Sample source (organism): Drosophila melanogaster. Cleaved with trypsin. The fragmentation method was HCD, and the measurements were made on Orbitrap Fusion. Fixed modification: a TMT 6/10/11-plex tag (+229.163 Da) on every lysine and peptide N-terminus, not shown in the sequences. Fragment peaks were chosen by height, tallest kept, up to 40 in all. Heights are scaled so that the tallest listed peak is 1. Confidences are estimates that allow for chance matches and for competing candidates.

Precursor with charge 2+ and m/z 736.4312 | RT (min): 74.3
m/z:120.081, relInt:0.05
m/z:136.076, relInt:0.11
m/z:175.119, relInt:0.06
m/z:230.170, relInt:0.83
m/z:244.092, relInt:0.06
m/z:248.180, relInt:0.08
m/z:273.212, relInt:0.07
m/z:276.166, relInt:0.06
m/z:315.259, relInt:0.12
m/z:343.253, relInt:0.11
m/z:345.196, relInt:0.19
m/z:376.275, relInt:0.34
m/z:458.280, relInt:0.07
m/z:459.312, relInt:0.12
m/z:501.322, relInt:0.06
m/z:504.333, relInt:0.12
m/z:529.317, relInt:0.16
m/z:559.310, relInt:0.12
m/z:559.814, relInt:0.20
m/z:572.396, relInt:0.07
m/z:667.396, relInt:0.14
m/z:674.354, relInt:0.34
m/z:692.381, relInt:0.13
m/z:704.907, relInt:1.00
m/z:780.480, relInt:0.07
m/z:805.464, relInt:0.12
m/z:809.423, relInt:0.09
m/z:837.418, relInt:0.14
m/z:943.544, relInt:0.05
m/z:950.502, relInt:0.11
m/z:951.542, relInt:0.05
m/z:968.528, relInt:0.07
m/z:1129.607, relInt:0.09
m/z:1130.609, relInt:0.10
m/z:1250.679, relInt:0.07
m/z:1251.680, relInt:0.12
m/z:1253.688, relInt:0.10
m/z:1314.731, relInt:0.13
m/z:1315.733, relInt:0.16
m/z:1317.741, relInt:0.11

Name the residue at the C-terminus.
Lysine, K.

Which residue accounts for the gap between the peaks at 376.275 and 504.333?
The distance between the peaks is 128.058, which fits the residue mass of glutamine (Q), 128.059.

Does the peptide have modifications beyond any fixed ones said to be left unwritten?
Nope.

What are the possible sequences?
IGEYLYQK 99%

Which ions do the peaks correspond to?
{"136.08": "Imm-Y", "230.17": "tag ion", "315.26": "a1", "343.25": "b1", "376.28": "y1", "501.32": "a3", "504.33": "y2", "529.32": "b3", "667.40": "y3", "692.38": "b4", "780.48": "y4", "805.46": "b5", "943.54": "y5", "968.53": "b6", "1129.61": "y7", "1130.61": "y7 M+1"}